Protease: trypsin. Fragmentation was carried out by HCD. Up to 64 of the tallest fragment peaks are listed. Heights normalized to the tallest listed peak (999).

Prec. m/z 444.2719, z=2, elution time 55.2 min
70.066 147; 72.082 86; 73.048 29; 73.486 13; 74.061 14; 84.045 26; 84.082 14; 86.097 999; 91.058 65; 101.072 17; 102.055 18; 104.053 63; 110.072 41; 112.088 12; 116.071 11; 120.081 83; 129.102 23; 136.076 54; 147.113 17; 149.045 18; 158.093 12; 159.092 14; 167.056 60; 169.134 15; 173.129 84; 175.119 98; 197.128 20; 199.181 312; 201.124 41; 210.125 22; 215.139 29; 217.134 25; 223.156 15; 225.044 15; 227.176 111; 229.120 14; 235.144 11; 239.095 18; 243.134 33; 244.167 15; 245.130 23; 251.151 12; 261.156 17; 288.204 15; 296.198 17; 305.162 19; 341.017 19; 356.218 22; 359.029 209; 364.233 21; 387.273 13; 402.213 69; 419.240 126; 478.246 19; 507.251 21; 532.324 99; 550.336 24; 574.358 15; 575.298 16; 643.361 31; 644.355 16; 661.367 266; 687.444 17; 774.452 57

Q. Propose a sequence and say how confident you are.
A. LLELMIR (almost certain)

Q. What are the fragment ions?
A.
ion	m/z
E-H2O immonium	84.045
L/I immonium	86.097
E immonium	102.055
M immonium	104.053
R-NH3 immonium	112.088
y1-NH3	158.093
y1	175.119
a2	199.181
int. LE-CO	215.139
b2	227.176
int. LE	243.134
int. LM	245.130
y2	288.204
b3	356.218
y3-NH3	402.213
y3	419.240
y4	532.324
y5-H2O	643.361
y5-NH3	644.355
y5	661.367
y6	774.452

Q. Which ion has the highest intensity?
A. Ion L/I immonium is the peak at m/z 86.097: the immonium ion of leucine or isoleucine.

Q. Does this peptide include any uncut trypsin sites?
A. Missed cleavages: none.

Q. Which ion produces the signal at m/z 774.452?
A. At m/z 774.452 the ion is y6, which denotes the last 6 residues (LELMIR), charge 1+.